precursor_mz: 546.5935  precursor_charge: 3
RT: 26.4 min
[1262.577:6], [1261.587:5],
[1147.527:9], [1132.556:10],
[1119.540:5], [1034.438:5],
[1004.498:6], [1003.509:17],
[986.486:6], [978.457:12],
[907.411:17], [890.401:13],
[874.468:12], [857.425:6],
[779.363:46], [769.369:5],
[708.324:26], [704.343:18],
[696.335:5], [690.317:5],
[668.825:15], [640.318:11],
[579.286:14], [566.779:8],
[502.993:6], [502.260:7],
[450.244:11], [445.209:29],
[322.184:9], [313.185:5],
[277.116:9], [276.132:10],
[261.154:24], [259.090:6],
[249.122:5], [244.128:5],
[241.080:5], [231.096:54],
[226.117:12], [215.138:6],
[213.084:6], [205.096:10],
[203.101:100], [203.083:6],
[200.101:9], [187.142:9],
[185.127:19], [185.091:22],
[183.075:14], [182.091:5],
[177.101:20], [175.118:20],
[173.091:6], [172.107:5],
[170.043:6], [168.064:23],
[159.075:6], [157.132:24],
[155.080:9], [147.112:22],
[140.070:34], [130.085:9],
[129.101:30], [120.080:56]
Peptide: TEAGFEESQREINK [very high, 99%]
Theoretical neutral mass: 1636.7693 Da
Error: -6.5 ppm
Matched intensity: 50%
Taxon: Nitrospira moscoviensis
Observed mass: 1636.759 Da
Matched peaks:
| m/z | ion |
|---|---|
| 120.080 | imm F |
| 129.101 | y1-18 |
| 130.085 | y1-17 |
| 147.112 | y1 |
| 177.101 | internal GF-28 |
| 203.101 | a2 |
| 205.096 | internal GF |
| 213.084 | b2-18 |
| 231.096 | b2 |
| 241.080 | internal EE-18 |
| 244.128 | y2-17 |
| 249.122 | internal FE-28 |
| 259.090 | internal EE |
| 261.154 | y2 |
| 276.132 | internal AGF |
| 277.116 | internal FE |
| 502.260 | y8^2 |
| 566.779 | y9^2 |
| 640.318 | y10^2 |
| 668.825 | y11^2 |
| 704.343 | y12^2 |
| 874.468 | y7 |
| 986.486 | y8-17 |
| 1003.509 | y8 |
| 1132.556 | y9 |

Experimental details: Organism(s): Nitrospira moscoviensis. Experimental condition: run type: fraction series; strain: M-1; genome: NZ_CP011801.1; material: cells; medium: NOB mineral salts medium with nitrite; setting: membrane bioreactor, steady state; extract: soluble protein fraction, high pH reversed-phase fractionated; fraction: high pH fraction 1. Proteolytic enzyme: trypsin. Note that the instrument was Q Exactive.